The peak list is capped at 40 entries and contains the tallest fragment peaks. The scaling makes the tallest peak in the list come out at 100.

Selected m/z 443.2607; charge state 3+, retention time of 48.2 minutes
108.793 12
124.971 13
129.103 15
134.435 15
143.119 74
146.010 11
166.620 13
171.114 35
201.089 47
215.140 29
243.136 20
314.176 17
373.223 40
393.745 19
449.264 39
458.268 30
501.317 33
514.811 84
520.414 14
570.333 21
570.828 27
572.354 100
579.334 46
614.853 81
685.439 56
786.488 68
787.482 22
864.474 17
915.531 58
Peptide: VAELETLAKPTR (high, 99%)
Monoisotopic mass: 1326.7507 Da; Cleavage: one end was not made by the enzyme; Order taken from the database: P10-R12
Peak labels:
y3+: 373.223
y4+: 501.317
y5+: 572.354
y6+: 685.439
y7+: 786.488
y7++: 393.745
y8+: 915.531
y8++: 458.268
y9++: 514.811
y10++: 579.334
y11++: 614.853
b2+: 171.114
y8-H2O++: 449.264
y10-H2O++: 570.333
a2+: 143.119
internal AE: 201.089
internal TL: 215.140
internal EL: 243.136

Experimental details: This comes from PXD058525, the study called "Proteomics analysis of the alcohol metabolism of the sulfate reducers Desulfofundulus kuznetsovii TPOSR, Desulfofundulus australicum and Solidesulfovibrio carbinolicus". Conditions of this sample: material: cells; genotype: wild type; treatment: electron donor: ethanol; dose: 20 mM; medium: sulfate basal medium with cobalt and vitamin B12; time: mid-exponential phase. Enzyme used for proteolysis: trypsin. Fragmentation was carried out by HCD, with Orbitrap Exploris 480 as the instrument.